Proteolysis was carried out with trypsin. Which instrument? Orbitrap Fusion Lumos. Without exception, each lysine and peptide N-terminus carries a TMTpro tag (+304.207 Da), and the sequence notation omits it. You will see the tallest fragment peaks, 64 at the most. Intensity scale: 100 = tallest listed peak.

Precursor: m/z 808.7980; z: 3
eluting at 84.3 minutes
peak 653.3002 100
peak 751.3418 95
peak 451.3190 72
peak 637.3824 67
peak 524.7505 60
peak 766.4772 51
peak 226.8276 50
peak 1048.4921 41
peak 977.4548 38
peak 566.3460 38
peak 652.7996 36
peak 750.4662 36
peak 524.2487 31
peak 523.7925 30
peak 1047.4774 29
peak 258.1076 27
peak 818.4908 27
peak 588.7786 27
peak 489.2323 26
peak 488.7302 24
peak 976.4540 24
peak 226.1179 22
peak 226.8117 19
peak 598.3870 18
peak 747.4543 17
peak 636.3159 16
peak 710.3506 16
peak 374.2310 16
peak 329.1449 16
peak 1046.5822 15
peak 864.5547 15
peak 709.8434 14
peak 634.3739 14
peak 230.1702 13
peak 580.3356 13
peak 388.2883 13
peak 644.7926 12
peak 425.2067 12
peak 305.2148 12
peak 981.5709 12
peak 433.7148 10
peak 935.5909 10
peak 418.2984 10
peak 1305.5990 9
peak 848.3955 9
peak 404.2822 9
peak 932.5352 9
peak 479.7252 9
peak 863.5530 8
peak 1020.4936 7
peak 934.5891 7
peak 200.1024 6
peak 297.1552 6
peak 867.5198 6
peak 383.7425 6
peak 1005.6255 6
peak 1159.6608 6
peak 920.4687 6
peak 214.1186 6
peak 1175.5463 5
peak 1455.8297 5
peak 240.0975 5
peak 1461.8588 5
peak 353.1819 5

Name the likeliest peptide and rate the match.
LDTIANNLANVNTPAFK (confidence 99%)

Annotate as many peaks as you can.
451.3190 (y1), 766.4772 (y4), 818.4908 (b5), 598.3870 (y2), 747.4543 (b4), 1046.5822 (b7), 634.3739 (b3), 305.2148 (whole tag), 981.5709 (y6), 418.2984 (b1), 932.5352 (b6), 867.5198 (y5), 383.7425 (y4 2+), 1159.6608 (b8)
Probable co-eluting peptide: SEDDPQAQELAALIADK (3+, m/z 808.10): 566.3460 (y2), 636.3159 (b3), 637.3824 (y3), 750.4662 (y4), 751.3418 (b4), 848.3955 (b5), 863.5530 (y5), 934.5891 (y6), 976.4540 (b6), 1005.6255 (y7), 1175.5463 (b8)